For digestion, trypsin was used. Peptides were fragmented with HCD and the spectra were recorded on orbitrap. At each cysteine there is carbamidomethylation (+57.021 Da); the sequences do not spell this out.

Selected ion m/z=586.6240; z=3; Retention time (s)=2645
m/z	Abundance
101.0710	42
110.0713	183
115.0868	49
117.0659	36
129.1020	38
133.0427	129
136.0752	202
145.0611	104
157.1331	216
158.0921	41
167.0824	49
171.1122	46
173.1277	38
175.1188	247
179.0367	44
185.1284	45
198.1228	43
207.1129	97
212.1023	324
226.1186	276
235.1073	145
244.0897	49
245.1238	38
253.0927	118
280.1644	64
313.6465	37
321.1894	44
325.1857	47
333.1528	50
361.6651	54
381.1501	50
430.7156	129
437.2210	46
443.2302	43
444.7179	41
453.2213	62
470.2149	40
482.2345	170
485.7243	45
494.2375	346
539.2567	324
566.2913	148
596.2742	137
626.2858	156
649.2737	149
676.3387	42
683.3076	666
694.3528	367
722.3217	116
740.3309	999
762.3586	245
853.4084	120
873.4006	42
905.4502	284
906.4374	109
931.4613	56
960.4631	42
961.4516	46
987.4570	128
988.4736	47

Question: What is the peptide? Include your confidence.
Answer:
#1 LSIHDQPNLGGSGGYSR (confidence 0.99)

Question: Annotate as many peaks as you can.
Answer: 740.33 y8, 683.31 y7, 694.35 b6, 494.24 int. IHDQ, 212.10 int. PN, 539.26 y5, 905.45 b8, 226.12 int. QP, 175.12 y1, 136.08 imm(Y), 110.07 imm(H), 482.23 y4, 626.29 y6, 566.29 b5, 853.41 y9, 253.09 int. HD, 722.32 y8-18, 145.06 int. GS, 453.22 b8^2+, 361.67 y8-18^2+, 333.15 y7-18^2+, 381.15 int. HDQ, 244.09 int. DQ, 325.19 int. PNL, 171.11 int. LG, 198.12 int. QP-28, 676.34 b6-18, 101.07 imm(Q), 158.09 y1-17, 444.72 b8-17^2+, 173.13 a2, 245.12 y2-17, 313.65 y6^2+, 117.07 int. GS-28

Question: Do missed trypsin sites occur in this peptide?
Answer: Missed sites: 0.